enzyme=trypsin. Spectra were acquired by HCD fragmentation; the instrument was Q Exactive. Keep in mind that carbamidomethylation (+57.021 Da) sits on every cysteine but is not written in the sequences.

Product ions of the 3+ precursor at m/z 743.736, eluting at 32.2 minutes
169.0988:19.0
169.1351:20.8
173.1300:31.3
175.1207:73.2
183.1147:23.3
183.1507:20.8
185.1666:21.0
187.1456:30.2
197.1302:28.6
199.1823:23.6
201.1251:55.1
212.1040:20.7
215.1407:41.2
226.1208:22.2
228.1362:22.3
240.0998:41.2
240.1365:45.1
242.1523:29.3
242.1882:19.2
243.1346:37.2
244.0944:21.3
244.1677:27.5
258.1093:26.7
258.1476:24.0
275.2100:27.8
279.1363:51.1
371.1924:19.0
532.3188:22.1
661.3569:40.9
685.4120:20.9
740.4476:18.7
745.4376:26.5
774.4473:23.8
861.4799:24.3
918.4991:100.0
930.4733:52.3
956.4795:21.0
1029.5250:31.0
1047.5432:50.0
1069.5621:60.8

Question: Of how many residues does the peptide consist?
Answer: Peptide length = 19 residues.

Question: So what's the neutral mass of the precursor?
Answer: Mass (neutral) 2228.186 Da, computed as (m/z − 1.00728) × 3.

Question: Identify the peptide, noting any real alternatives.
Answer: IKLEQQVDDLEGSLEQEKK (very strong, 99%)

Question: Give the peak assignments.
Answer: b3-H2O 2+ at 169.14, b2 at 242.19, y4-NH3 2+ at 258.15, y2 at 275.21, y4 at 532.32, y5 at 661.36, b6 at 740.45, y6 at 774.45, y7 at 861.48, y8 at 918.50, y9-H2O at 1029.53, y9 at 1047.54, b9 at 1069.56

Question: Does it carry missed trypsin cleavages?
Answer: Yes: after K2 and K18 (2 in all).